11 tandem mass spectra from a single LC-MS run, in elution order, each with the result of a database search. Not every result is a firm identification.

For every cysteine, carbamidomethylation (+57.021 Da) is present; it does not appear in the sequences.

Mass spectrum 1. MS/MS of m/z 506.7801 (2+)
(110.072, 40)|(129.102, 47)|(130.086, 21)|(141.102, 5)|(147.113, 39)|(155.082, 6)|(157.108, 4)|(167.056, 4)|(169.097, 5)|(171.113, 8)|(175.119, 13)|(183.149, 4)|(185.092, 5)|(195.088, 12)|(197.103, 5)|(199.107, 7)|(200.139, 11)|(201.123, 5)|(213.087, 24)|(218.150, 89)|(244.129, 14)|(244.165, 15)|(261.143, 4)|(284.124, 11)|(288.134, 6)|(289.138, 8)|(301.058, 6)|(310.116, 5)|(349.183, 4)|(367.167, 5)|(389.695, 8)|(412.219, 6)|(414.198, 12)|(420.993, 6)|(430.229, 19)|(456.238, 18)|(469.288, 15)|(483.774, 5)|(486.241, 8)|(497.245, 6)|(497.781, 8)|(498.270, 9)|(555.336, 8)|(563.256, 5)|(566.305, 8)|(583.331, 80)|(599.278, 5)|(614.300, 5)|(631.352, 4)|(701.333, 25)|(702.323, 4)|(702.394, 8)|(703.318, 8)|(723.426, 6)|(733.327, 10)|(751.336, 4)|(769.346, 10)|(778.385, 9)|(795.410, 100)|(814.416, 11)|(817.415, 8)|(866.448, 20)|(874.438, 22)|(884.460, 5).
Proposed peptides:
1. RAVAANPDAK	0.90
Peak assignments: 795.410 [b8+] | 218.150 [y2+] | 583.331 [b6+] | 129.102 [y1-H2O+] | 147.113 [y1+] | 213.087 [int(PD)] | 130.086 [y1-NH3+] | 866.448 [b9+] | 430.229 [y4+] | 469.288 [b5+] | 200.139 [y2-H2O+] | 284.124 [int(PDA)] | 498.270 [prec-NH3++] | 778.385 [b8-NH3+] | 566.305 [b6-NH3+] | 171.113 [int(AV)] | 389.695 [b8-NH3++] | 555.336 [a6+] | 412.219 [y4-H2O+] | 201.123 [y2-NH3+] | 185.092 [int(PD-CO)]

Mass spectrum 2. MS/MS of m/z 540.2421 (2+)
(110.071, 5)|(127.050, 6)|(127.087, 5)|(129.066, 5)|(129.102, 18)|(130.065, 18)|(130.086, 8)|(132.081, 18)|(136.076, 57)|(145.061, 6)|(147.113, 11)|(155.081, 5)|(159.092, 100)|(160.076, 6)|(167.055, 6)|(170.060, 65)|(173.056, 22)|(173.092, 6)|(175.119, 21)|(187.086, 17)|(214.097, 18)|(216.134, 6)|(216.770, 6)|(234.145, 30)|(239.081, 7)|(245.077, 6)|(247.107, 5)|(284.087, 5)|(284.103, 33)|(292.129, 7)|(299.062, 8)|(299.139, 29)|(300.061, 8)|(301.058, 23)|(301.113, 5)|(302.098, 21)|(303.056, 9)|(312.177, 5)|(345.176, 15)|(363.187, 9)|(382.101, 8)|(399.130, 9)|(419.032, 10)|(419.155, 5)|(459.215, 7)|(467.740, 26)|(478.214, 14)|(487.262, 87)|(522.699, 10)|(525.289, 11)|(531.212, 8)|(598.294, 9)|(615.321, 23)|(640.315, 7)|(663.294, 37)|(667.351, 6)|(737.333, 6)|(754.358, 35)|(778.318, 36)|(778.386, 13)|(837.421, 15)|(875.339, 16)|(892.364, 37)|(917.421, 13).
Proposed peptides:
1. GDEYQPSQR	0.99
Peak assignments: 487.262 [y4+] | 136.076 [imm. Y] | 615.321 [y5+] | 173.056 [b2+] | 302.098 [b3+] | 175.119 [y1+] | 778.386 [y6+] | 598.294 [y5-NH3+] | 145.061 [a2+] | 284.087 [b3-H2O+]
Further peaks fit a co-eluting peptide: WNDGQDESK (2+), giving 147.113 [y1+] | 234.145 [y2+] | 363.187 [y3+] | 478.214 [y4+] | 663.294 [y6+] | 778.318 [y7+] | 892.364 [y8+]

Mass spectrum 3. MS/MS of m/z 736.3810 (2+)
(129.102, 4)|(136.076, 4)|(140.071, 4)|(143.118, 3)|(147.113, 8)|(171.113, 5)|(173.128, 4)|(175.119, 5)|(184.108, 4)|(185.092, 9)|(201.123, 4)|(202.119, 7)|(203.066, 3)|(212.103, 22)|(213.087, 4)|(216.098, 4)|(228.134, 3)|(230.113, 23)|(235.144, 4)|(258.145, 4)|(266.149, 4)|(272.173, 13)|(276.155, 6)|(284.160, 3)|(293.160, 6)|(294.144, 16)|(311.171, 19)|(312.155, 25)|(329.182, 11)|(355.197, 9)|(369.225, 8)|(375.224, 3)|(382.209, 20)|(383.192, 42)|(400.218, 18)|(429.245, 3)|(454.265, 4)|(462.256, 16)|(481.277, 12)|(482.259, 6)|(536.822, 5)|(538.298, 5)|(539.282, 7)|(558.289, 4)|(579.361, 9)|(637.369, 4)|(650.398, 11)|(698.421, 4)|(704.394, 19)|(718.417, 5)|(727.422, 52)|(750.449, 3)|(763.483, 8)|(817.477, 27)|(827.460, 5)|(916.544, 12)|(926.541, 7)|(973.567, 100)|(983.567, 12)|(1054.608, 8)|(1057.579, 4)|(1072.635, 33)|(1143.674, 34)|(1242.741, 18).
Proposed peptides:
1. SDSQAGYIAPLPPR	0.90
Peak assignments: 272.173 [y2+] | 983.567 [y9+] | 650.398 [y6+] | 579.361 [y5+] | 369.225 [y3+] | 763.483 [y7+] | 1054.608 [y10+] | 926.541 [y8+] | 175.119 [y1+] | 136.076 [imm. Y] | 203.066 [b2+]

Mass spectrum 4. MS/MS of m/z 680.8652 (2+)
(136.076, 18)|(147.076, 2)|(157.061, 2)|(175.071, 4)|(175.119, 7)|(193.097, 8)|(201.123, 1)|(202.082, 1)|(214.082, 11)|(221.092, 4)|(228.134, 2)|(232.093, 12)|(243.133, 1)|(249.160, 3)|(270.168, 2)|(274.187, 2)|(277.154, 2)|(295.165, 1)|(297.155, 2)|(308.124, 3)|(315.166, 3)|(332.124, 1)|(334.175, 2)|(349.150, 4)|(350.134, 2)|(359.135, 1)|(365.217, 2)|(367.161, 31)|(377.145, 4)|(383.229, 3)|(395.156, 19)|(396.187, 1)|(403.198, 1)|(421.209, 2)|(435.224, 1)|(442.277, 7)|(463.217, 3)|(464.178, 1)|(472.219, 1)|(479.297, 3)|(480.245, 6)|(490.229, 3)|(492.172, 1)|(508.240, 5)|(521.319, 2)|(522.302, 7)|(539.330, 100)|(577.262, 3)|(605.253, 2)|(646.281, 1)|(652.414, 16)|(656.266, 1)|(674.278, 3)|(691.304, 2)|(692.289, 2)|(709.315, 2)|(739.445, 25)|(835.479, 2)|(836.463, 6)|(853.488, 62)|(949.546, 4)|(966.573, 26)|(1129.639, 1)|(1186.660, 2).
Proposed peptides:
1. SSGYINSLPPAVR	0.99
Peak assignments: 539.330 [y5+] | 853.488 [y8+] | 367.161 [a4+] | 966.573 [y9+] | 739.445 [y7+] | 395.156 [b4+] | 136.076 [imm. Y] | 652.414 [y6+] | 232.093 [b3+] | 214.082 [b3-H2O+] | 193.097 [int(GY-CO)] | 522.302 [y5-NH3+] | 175.119 [y1+] | 442.277 [y4+] | 480.245 [a5+] | 836.463 [y8-NH3+] | 508.240 [b5+] | 377.145 [b4-H2O+] | 175.071 [b2+] | 221.092 [int(GY)] | 949.546 [y9-NH3+] | 490.229 [b5-H2O+] | 315.166 [int(INS)] | 308.124 [int(SGY)] | 249.160 [int(YI-CO)] | 297.155 [int(INS-H2O)] | 274.187 [y2+] | 228.134 [int(IN)] | 1186.660 [y11+] | 835.479 [y8-H2O+] | 334.175 [int(GYI)] | 157.061 [b2-H2O+] | 147.076 [a2+] | 365.217 [int(PPAV)] | 277.154 [int(YI)] | 692.289 [b7-NH3+] | 605.253 [b6-NH3+] | 421.209 [int(SGYI)] | 709.315 [b7+] | 691.304 [b7-H2O+] | 202.082 [int(NS)] | 201.123 [int(SL)] | 1129.639 [y10+]

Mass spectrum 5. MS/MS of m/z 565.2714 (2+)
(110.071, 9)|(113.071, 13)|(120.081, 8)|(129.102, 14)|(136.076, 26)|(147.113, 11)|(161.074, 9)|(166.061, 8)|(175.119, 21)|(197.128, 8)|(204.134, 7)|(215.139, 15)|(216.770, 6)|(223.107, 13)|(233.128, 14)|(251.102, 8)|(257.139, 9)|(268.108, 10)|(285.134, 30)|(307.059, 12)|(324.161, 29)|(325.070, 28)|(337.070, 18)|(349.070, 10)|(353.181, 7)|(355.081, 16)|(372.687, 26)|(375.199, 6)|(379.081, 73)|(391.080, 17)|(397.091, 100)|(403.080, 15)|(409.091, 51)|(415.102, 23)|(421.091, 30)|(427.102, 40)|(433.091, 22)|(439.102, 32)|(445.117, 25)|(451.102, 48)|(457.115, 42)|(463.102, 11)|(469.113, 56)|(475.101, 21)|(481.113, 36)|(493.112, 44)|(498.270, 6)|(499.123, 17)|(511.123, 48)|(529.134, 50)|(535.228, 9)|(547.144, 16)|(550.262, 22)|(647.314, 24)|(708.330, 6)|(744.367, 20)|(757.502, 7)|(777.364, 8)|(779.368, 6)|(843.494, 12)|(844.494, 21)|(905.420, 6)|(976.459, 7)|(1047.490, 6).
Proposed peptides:
1. GMESQVFFGK	0.90
Peak assignments: 129.102 [y1-H2O+] | 147.113 [y1+] | 161.074 [a2+] | 120.081 [imm. F] | 204.134 [y2+] | 498.270 [y4+]

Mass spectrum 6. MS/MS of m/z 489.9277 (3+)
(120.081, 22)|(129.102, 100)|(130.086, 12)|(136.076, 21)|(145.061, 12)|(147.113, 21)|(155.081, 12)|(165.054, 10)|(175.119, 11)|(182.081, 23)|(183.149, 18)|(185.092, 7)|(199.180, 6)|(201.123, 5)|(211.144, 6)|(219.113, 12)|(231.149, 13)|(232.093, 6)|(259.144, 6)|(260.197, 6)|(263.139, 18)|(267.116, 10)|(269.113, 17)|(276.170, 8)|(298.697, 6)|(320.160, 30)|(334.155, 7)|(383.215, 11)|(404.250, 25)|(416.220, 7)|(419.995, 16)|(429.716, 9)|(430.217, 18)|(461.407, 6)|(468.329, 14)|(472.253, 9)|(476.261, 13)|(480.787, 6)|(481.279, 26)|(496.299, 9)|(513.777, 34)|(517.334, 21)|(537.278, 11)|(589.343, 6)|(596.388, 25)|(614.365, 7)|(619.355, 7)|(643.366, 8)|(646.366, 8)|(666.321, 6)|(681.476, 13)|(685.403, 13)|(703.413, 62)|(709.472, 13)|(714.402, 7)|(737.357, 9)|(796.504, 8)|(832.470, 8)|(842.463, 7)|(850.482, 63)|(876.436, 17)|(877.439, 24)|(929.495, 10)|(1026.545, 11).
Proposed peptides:
1. SGSPLPSGAAFLAHR	0.90
Peak assignments: 513.777 [y10++] | 120.081 [imm. F] | 145.061 [b2+] | 175.119 [y1+] | 1026.545 [y10+] | 383.215 [y3+] | 929.495 [y9+] | 496.299 [y4+] | 643.366 [y5+] | 842.463 [y8+] | 714.402 [y6+] | 232.093 [b3+]
Further peaks fit a co-eluting peptide: KFWLGSLK (2+), giving 147.113 [y1+] | 260.197 [y2+] | 276.170 [b2+] | 404.250 [y4+] | 517.334 [y5+] | 703.413 [y6+] | 832.470 [b7+] | 850.482 [y7+]

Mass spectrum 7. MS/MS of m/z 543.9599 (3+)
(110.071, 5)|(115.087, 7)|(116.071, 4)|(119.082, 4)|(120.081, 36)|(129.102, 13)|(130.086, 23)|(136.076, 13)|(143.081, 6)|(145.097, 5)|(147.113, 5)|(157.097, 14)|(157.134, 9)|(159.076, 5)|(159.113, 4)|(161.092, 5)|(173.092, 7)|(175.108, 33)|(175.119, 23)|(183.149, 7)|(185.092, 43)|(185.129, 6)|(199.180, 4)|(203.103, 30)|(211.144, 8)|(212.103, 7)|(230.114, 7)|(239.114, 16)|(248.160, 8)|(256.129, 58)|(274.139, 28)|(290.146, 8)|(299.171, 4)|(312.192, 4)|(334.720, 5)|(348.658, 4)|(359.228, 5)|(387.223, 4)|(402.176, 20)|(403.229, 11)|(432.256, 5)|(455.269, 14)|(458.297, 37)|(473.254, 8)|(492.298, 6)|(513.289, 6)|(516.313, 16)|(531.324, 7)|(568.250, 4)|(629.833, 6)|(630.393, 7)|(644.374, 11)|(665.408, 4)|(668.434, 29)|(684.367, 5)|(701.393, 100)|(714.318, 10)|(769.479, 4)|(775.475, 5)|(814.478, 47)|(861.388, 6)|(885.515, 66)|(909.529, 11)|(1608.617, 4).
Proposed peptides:
1. THYPSQFTPLPLTK	0.99
Peak assignments: 458.297 [y4+] | 120.081 [imm. F] | 668.434 [y6+] | 130.086 [y1-NH3+] | 402.176 [b3+] | 239.114 [b2+] | 129.102 [y1-H2O+] | 136.076 [imm. Y] | 714.318 [b6+] | 248.160 [y2+] | 861.388 [b7+] | 334.720 [y6++] | 110.071 [imm. H] | 147.113 [y1+] | 769.479 [y7+] | 312.192 [int(TPL)] | 568.250 [b5-H2O+] | 116.071 [y2-NH3++] | 348.658 [b6-H2O++]
Further peaks fit a co-eluting peptide: TTALGQLIDR (2+), giving 175.119 [y1+] | 203.103 [b2+] | 274.139 [b3+] | 290.146 [y2+] | 387.223 [b4+] | 403.229 [y3+] | 516.313 [y4+] | 644.374 [y5+] | 701.393 [y6+] | 814.478 [y7+] | 885.515 [y8+]

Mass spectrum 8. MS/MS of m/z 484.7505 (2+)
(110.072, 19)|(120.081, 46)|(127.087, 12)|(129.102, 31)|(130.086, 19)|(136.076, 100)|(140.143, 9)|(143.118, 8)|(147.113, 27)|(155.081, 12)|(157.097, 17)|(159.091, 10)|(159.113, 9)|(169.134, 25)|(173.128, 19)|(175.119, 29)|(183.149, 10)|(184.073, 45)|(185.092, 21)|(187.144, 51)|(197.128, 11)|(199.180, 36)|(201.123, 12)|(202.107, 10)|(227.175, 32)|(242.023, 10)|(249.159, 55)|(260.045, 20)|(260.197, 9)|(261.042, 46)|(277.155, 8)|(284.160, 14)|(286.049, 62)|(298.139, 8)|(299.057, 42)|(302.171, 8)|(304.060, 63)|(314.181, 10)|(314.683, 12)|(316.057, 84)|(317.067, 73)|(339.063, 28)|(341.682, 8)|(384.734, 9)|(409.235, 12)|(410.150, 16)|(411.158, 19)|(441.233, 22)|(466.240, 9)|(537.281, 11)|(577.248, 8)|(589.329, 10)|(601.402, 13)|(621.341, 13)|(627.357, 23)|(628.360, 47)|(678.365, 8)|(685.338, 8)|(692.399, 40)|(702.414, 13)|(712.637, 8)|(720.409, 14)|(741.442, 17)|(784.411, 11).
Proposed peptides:
1. SPVMLFM(ox)K	0.55
2. SPVM(ox)LFMK	0.35
These differ only in where the modification sits.
Peak assignments (best match): 120.081 [imm. F] | 129.102 [y1-H2O+] | 147.113 [y1+] | 441.233 [y7++] | 185.092 [b2+] | 130.086 [y1-NH3+] | 157.097 [a2+] | 284.160 [b3+] | 720.409 [y6-CH4SO+] | 621.341 [y5-CH4SO+] | 409.235 [y7-CH4SO++] | 784.411 [y6+] | 685.338 [y5+]

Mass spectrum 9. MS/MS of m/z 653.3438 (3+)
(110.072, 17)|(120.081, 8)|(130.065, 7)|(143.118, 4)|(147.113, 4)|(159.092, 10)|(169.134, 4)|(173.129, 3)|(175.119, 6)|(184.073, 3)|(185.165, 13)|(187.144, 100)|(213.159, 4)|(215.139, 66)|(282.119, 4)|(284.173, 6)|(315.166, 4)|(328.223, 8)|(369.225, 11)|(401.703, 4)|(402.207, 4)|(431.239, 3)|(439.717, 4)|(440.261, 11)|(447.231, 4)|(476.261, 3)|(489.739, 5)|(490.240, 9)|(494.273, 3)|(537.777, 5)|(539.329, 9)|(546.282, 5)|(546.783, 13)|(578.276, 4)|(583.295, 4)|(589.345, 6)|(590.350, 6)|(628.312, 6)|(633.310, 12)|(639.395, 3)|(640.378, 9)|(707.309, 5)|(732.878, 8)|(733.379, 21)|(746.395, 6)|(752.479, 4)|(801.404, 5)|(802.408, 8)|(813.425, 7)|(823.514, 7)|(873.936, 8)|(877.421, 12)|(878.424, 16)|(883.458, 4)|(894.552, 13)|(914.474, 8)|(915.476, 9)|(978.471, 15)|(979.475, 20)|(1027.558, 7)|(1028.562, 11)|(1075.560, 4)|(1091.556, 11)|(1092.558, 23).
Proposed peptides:
1. LVGSHPLWGQHLWNSAR	0.99
Peak assignments: 110.072 [imm. H] | 185.165 [a2+] | 633.310 [y5+] | 159.092 [imm. W] | 732.878 [y12++] | 813.425 [b14++] | 175.119 [y1+] | 746.395 [y6+] | 801.404 [y13++] | 447.231 [y4+] | 213.159 [b2+] | 883.458 [y7+] | 1075.560 [b10+] | 494.273 [b5+] | 476.261 [b5-H2O+]

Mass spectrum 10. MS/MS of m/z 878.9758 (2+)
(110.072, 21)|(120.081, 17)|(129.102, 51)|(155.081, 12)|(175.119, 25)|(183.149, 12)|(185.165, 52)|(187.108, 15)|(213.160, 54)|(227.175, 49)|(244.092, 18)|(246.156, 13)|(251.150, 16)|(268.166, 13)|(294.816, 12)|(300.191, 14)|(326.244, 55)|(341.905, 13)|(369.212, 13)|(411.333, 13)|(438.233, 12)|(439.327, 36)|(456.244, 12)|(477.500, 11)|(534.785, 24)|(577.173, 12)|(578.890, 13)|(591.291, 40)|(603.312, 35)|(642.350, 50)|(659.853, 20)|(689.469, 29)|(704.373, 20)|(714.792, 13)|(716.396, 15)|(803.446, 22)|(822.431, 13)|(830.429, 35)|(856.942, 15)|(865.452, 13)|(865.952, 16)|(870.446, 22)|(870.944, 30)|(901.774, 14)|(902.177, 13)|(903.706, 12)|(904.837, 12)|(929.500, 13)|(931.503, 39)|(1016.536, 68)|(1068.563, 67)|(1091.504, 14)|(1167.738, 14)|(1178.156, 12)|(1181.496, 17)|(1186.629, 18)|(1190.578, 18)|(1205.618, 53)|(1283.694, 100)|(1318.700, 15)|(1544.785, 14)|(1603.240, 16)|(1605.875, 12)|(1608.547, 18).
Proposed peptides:
1. LVSSSPGISVENVEIAR	0.99
Peak assignments: 1283.694 [y12+] | 1016.536 [y9+] | 213.160 [b2+] | 185.165 [a2+] | 642.350 [y12++] | 830.429 [y7+] | 175.119 [y1+] | 1544.785 [y15+] | 300.191 [b3+] | 822.431 [y16++] | 246.156 [y2+] | 929.500 [y8+] | 369.212 [b4-H2O+] | 268.166 [int(PGI)] | 456.244 [b5-H2O+]

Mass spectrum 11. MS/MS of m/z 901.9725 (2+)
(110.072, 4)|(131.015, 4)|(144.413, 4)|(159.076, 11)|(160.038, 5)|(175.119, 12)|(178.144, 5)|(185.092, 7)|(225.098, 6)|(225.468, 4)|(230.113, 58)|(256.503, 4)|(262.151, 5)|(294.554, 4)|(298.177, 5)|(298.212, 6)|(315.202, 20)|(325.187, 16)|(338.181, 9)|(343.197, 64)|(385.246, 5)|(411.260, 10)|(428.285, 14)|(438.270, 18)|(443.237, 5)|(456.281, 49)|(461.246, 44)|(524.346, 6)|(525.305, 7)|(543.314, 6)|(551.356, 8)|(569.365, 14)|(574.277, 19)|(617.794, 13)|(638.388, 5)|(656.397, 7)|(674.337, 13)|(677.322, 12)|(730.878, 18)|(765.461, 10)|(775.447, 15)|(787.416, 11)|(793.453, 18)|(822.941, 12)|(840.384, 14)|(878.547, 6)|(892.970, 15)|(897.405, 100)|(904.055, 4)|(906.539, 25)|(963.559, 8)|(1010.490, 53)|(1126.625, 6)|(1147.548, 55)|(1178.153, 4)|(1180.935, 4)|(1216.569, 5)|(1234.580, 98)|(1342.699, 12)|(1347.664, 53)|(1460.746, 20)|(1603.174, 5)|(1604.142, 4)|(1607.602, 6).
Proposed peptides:
1. SAALLLSHLGYTDQASR	0.99
Peak assignments: 897.405 [y8+] | 1234.580 [y11+] | 343.197 [b4+] | 230.113 [b3+] | 1147.548 [y10+] | 1010.490 [y9+] | 1347.664 [y12+] | 456.281 [b5+] | 461.246 [y4+] | 906.539 [b9+] | 1460.746 [y13+] | 315.202 [a4+] | 574.277 [y10++] | 793.453 [b8+] | 438.270 [b5-H2O+] | 730.878 [y13++] | 325.187 [b4-H2O+] | 775.447 [b8-H2O+] | 892.970 [prec-H2O++] | 840.384 [y7+] | 569.365 [b6+] | 428.285 [a5+] | 674.337 [y12++] | 617.794 [y11++] | 822.941 [y15++] | 1342.699 [b13+] | 677.322 [y6+] | 175.119 [y1+] | 787.416 [y14++] | 159.076 [b2+] | 765.461 [a8+] | 338.181 [int(LSH)] | 551.356 [b6-H2O+] | 963.559 [b10+] | 656.397 [b7+] | 298.212 [int(ALL)] | 225.098 [int(SH)] | 878.547 [a9+] | 1126.625 [b11+] | 262.151 [y2+] | 1216.569 [y11-H2O+] | 638.388 [b7-H2O+] | 443.237 [y4-H2O+] | 110.072 [imm. H]

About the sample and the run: Taxon: Phaffia rhodozyma. Sample details: strain: CBS 6938; material: cells; time: 12 h culture; extract: K-ε-GG ubiquitin remnant peptide enrichment. The proteins underwent trypsin digestion. Fragmentation was carried out by HCD, with Q Exactive HF-X as the instrument.